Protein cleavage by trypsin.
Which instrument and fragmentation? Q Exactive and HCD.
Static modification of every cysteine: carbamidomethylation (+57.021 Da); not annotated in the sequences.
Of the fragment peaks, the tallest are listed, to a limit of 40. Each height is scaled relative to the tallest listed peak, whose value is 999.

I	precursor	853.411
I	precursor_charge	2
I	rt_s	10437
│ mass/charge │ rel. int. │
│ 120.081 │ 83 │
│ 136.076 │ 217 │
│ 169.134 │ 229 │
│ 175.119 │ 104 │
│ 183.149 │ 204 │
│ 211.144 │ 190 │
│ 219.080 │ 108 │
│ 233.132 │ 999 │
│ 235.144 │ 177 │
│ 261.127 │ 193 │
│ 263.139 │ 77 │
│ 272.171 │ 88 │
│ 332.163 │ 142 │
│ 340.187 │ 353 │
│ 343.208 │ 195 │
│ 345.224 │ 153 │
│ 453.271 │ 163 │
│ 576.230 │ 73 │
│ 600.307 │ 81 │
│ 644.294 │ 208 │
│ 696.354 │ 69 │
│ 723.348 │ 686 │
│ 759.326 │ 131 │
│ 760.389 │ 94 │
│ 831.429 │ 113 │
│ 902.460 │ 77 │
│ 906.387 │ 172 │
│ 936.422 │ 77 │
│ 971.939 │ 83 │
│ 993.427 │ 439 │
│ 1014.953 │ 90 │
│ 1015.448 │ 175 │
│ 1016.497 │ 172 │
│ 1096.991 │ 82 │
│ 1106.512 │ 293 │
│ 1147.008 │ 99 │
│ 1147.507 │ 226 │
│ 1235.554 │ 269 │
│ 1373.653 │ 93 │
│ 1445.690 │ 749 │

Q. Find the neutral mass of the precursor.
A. Using (m/z − 1.00728) × 2, the mass is 1704.807 Da.

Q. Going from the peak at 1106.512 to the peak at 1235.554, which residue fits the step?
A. The spacing of 129.042 matches glutamate (E), whose residue mass is 129.043.

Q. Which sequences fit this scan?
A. {"M[+15.9949]IPLELSFDGEDAPR": 0.99}

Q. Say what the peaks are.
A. 120.081 = immonium F, 175.119 = y1+, 183.149 = IP-CO internal, 211.144 = IP internal, 233.132 = a2+, 261.127 = b2+, 272.171 = y2+, 340.187 = PLE internal, 343.208 = y3+, 453.271 = IPLE internal, 600.307 = b5+, 644.294 = y6+, 723.348 = y13++, 759.326 = y7+, 906.387 = y8+, 993.427 = y9+, 1106.512 = y10+, 1235.554 = y11+, 1445.690 = y13+